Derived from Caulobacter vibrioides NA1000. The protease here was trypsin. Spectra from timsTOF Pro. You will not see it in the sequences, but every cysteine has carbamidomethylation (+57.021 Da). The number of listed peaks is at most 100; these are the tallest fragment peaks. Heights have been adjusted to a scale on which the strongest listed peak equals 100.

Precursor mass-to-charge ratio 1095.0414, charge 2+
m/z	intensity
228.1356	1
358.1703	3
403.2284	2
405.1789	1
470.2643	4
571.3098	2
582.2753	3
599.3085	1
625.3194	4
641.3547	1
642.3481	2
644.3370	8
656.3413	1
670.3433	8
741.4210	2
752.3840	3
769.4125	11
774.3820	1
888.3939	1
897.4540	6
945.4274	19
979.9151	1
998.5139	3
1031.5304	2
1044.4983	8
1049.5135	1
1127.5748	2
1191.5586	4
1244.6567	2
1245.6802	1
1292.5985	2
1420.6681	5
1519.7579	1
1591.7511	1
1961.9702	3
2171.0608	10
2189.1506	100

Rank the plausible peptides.
NIELEAVQTFVGDEPGSEVR
Estimated probability: 0.99

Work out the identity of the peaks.
228.1356: b2+; 403.2284: y3+; 470.2643: b4+; 571.3098: a5+; 582.2753: b5-NH3+; 599.3085: b5+; 642.3481: a6+; 644.3370: y6+; 670.3433: b6+; 752.3840: b7-NH3+; 769.4125: b7+; 888.3939: y8+; 897.4540: b8+; 945.4274: y9+; 998.5139: b9+; 1044.4983: y10+; 1127.5748: b10-H2O+; 1191.5586: y11+; 1244.6567: b11+; 1292.5985: y12+; 1420.6681: y13+; 1519.7579: y14+; 1961.9702: y18+

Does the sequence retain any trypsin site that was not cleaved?
No missed cleavages.